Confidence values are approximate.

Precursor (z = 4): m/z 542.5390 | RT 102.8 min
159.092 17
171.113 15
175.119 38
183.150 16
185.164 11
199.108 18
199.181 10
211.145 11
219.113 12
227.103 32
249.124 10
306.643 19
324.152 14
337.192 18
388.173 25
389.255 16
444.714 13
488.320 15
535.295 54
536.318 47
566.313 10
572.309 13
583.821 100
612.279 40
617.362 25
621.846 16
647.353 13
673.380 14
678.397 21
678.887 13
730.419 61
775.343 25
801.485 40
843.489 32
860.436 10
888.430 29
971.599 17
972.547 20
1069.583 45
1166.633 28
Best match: LPETFHYLPPEIGHFITR, probability 0.99
Mods: none
Molecular formula: C104H151N25O26
Calculated monoisotopic mass: 2166.1262 Da
Precursor error: +0.3 ppm
Protein: Probable Ufm1-specific protease 2 (A0A8R2LZN5)
Protein positions: 318-335
Organism: Bombyx mori
Neutral mass: 2166.127 Da
Peak labels: y1 (175.119) | a2 (183.150) | internal-PE-CO (199.108) | b2 (211.145) | internal-PE (227.103) | internal-TF (249.124) | y5++ (337.192) | y3 (389.255) | b7++ (444.714) | y9++ (535.295) | y4 (536.318) | y10++ (583.821) | internal-PETFH (612.279) | y5 (673.380) | internal-PETFHY (775.343) | y7 (843.489) | a7 (860.436) | b7 (888.430) | y9 (1069.583) | y10 (1166.633)
Probable co-eluting peptide: LGLALETVLR (2+, m/z 542.84): b2 (171.113) | y4 (488.320) | y5 (617.362) | y7 (801.485) | y9 (971.599)

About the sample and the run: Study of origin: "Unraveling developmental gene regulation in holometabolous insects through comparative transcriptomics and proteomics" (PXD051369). Sample species: Bombyx mori. The sample: material: whole animal; time: egg, freshly laid (white); stage: egg. The proteins were cleaved with trypsin. Instrument: Orbitrap Exploris 480, HCD.